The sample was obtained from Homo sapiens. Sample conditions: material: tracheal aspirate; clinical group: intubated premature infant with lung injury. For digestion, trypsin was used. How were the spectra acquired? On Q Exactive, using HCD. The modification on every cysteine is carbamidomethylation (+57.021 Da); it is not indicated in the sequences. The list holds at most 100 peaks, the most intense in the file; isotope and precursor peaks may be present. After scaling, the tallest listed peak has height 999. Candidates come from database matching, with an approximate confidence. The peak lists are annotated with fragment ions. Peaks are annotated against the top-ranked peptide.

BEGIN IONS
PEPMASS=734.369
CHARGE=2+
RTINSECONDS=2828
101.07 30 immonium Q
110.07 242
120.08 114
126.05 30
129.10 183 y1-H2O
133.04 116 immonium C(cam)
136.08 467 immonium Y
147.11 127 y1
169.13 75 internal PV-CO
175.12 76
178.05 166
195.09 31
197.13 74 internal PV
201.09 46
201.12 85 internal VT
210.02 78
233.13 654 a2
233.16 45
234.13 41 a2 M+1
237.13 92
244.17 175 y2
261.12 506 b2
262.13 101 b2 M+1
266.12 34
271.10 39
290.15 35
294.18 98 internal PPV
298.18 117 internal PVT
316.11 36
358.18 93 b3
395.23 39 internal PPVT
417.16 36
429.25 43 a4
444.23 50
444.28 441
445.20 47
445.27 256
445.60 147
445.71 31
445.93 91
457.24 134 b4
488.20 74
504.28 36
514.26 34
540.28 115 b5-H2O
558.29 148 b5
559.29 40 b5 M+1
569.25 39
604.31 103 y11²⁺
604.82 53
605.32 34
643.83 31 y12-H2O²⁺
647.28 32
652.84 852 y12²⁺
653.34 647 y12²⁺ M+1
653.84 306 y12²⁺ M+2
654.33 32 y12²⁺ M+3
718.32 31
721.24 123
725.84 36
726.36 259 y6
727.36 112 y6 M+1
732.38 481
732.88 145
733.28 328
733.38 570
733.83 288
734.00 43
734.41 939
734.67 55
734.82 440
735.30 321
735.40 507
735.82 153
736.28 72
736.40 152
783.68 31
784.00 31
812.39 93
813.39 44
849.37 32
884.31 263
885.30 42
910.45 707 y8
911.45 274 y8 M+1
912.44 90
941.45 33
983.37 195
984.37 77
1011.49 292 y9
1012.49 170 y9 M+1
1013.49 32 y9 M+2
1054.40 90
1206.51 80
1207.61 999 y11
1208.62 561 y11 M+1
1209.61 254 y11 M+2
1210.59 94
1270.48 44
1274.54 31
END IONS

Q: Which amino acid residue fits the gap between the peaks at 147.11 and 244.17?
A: Observed 97.06, residue mass 97.05, matched to proline (P).

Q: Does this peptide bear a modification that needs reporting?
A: No reportable modification.

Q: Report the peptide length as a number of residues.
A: The peptide is 13 residues long.

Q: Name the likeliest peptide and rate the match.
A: YPPVTPSPPCQPK [very high]

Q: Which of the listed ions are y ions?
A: y1, y2, y6, y8, y9, y11 and y12.